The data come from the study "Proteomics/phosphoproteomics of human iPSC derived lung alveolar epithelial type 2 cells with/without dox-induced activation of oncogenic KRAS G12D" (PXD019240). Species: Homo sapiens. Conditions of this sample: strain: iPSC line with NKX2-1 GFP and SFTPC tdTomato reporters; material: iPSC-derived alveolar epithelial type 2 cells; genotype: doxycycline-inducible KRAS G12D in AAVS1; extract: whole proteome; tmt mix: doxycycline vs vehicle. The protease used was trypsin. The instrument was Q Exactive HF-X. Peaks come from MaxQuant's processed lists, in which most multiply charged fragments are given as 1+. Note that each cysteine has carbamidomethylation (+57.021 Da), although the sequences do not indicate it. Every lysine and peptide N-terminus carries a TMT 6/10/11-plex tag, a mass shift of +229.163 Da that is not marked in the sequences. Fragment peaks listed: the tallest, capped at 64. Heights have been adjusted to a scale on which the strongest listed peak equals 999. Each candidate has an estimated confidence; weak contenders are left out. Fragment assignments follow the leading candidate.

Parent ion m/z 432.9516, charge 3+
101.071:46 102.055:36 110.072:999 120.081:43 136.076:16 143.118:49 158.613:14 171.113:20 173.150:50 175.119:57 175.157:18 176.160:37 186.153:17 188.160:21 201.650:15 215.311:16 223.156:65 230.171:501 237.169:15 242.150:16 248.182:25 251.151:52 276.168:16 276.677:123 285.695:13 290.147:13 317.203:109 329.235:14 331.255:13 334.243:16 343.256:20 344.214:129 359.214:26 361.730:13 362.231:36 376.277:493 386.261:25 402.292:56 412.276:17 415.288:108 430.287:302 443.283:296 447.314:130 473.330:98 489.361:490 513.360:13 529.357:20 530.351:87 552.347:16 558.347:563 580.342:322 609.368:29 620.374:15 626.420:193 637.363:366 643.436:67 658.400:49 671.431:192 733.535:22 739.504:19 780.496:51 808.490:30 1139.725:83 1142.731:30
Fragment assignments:
| m/z | ion |
|---|---|
| 376.277 | y1 +K |
| 489.361 | y2 +L |
| 626.420 | y3 +H |
| 739.504 | y4 +L |
| 317.203 | b1 +S |
| 430.287 | b2 +L |
| 558.347 | b3 +Q |
| 671.431 | b4 +L |
| 808.490 | b5 +H |
| 412.276 | b2-H2O |
| 402.292 | a2 |
| 530.351 | a3 |
| 643.436 | a4 |
| 780.496 | a5 |
| 223.156 | internal LH-CO |
| 242.150 | internal LQ |
| 251.151 | internal LH |
| 101.071 | Q immonium |
| 110.072 | H immonium |
| 230.171 | tag ion |
Candidates:
1. SLQLHLK (prob. 0.98)
Error: -0.1 ppm | Explained intensity: 63% | Order taken from the database: none